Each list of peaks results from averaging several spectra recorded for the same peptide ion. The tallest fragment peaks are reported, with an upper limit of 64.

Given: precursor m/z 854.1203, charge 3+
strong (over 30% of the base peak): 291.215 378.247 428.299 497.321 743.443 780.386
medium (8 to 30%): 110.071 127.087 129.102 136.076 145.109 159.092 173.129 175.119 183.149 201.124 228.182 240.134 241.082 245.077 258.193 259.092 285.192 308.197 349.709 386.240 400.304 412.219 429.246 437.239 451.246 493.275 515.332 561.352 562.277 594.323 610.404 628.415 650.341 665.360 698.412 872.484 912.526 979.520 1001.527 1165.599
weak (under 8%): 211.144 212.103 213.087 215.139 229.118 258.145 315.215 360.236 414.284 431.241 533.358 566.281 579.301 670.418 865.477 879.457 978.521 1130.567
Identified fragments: H immonium at 110.071 | Y immonium at 136.076 | whole tag at 145.109 | y1 at 175.119 | b5++ at 349.709 | b3 at 414.284 | b6++ at 431.241 | a4 at 533.358 | b4 at 561.352 | a5 at 670.418 | b5 at 698.412 | y9-CH4SO at 912.526
Matches:
1. [iTRAQ4plex]-VIGFHYVGPNAGEVTQGM[Oxidation]ALALR | probable, 90%
Modified residues: an iTRAQ 4-plex tag on the N-terminus and oxidation on M18; Chemical formula: C112[13C]3H182N31[15N]O32S; Calculated mass: 2559.3390 Da; From protein: Thioredoxin reductase (TRXR, P61076); Residues: 548-570

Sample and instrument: In terms of species, the sample is from Plasmodium falciparum. Fragmentation | HCD.